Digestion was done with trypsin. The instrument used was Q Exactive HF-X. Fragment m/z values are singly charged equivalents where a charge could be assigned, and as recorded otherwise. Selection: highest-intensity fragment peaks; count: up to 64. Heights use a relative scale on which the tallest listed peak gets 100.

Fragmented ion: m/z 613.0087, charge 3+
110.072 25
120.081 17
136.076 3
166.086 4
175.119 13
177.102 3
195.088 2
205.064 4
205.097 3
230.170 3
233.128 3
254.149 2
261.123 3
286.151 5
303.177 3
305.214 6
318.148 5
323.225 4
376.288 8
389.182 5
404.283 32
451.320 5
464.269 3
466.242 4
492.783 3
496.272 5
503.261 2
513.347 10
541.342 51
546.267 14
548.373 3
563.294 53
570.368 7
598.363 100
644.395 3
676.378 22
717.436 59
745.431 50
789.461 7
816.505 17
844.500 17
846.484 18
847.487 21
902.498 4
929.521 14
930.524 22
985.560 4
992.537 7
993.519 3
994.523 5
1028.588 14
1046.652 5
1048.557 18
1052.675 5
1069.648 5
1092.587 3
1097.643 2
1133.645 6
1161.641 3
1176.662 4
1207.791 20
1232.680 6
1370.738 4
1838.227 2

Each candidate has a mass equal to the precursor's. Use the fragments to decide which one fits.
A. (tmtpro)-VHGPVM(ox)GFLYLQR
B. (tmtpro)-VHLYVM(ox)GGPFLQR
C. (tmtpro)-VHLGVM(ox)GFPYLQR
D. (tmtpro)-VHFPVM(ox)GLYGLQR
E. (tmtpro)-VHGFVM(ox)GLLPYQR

Choose E, (tmtpro)-VHGFVM(ox)GLLPYQR. Matched b and y ions stand at 5 for A, 4 for B, 6 for C, 4 for D and 17 for E.

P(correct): 99%
Annotated peaks: 110.07 is imm(H); 120.08 is imm(F); 136.08 is imm(Y); 175.12 is y1; 177.10 is int(GF-CO); 195.09 is int(HG); 205.06 is int(M(ox)G); 205.10 is int(GF); 233.13 is int(PY-CO); 261.12 is int(PY); 286.15 is y2-NH3; 303.18 is y2; 305.21 is intact tag; 318.15 is int(M(ox)GL); 376.29 is a1; 389.18 is int(PYQ); 404.28 is b1; 466.24 is y3; 496.27 is b6++; 513.35 is a2; 541.34 is b2; 546.27 is y4-NH3; 563.29 is y4; 570.37 is a3; 598.36 is b3; 676.38 is y5; 717.44 is a4; 745.43 is b4; 789.46 is y6; 816.51 is a5; 844.50 is b5; 846.48 is y7; 929.52 is y8-CH4SO; 993.52 is y8; 1028.59 is y9-CH4SO; 1048.56 is b7; 1092.59 is y9; 1097.64 is b8-CH4SO; 1133.65 is a8; 1161.64 is b8; 1232.68 is y11-CH4SO